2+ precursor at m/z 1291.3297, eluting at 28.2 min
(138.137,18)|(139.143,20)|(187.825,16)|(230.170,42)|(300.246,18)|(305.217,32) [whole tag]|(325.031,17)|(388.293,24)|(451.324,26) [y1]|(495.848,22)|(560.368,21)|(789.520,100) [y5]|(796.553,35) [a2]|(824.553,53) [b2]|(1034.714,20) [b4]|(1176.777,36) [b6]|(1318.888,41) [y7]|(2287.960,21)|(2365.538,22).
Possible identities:
1. [TMTpro]-SK[TMTpro]PLAASPK[TMTpro]PGALK[TMTpro] (prob. 90%)
Modifications: a TMTpro tag on the N-terminus, a TMTpro tag on K2, a TMTpro tag on K9 and a TMTpro tag on K14
Calculated mass: 2580.6473 Da
Error: -1.0 ppm
Species: Mus musculus
Precursor neutral mass: 2580.645 Da
Residues whose order the peaks leave open: S1-K2, P3-L4, P8-K9, P10-L13

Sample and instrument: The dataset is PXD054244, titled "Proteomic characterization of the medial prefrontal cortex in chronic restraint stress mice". Species: Mus musculus. The sample: material: medial prefrontal cortex. Protease for the digest: trypsin. The data come from Orbitrap Fusion Lumos.